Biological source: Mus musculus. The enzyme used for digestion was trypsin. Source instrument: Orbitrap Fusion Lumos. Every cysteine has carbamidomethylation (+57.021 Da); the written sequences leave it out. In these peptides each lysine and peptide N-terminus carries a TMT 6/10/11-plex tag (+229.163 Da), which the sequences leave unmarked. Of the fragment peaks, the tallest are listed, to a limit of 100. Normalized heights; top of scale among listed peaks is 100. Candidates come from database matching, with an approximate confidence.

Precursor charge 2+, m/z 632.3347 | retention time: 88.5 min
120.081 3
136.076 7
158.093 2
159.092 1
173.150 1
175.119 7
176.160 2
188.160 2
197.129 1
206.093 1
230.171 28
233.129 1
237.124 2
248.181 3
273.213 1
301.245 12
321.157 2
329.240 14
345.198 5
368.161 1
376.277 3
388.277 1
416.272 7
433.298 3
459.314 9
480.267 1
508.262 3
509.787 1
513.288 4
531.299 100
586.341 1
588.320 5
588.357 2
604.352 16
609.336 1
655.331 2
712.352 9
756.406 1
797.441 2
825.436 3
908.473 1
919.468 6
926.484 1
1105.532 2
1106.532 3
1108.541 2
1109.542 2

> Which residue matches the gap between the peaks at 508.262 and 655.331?
The gap equals 147.069 and corresponds to phenylalanine (F), which has a residue mass of 147.068.

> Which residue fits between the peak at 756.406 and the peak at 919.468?
Peak-to-peak difference 163.062; matches tyrosine (Y), residue mass 163.063.

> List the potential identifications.
DYFGLTYR (prob. 99%)

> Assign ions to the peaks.
* 175.119 = y1
* 609.336 = y5
* 756.406 = y6
* 919.468 = y7
* 345.198 = b1
* 508.262 = b2
* 655.331 = b3
* 712.352 = b4
* 825.436 = b5
* 926.484 = b6
* 158.093 = y1-17
* 321.157 = y2-17
* 908.473 = b6-18
* 480.267 = a2
* 797.441 = a5
* 120.081 = Imm-F
* 136.076 = Imm-Y
* 230.171 = tag ion

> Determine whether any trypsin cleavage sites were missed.
Zero.

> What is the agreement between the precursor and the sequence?
The m/z calculates to 632.3322, so the error is +4.0 ppm.